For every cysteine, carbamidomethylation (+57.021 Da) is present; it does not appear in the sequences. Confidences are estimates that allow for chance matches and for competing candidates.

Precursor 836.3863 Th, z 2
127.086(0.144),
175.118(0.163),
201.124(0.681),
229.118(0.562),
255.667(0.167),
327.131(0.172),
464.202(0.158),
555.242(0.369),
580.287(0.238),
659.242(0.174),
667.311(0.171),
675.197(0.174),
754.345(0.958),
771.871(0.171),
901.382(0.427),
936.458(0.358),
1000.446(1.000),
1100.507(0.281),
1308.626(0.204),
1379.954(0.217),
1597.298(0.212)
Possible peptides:
  DLADGTVVM(+15.99)SSAYNGR 90%
Modifications: oxidation on M9
Elemental formula: C68H110N20O27S
Calculated monoisotopic mass: 1670.7570 Da
Precursor error: +0.6 ppm
Share of listed intensity explained: 65%
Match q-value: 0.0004
Residues whose order the peaks leave open: D1-L2, A3-V7, A12-G15
Fragment annotation: 1000.446 = y9+ | 754.345 = y7+ | 201.124 = a2+ | 229.118 = b2+ | 901.382 = y8+ | 555.242 = b6-H2O+ | 580.287 = y5+ | 667.311 = y6+ | 175.118 = y1+

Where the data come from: Sample organism: Pseudomonas aeruginosa BWHPSA046. Recorded for this sample: strain: PAO1; material: total cell lysate; extract: streptavidin enrichment of desthiobiotin-clicked proteins. Cleavage enzyme: trypsin. Mass spectrometer: Q Exactive Plus. The software merged each recognised isotope cluster into one peak at charge 1.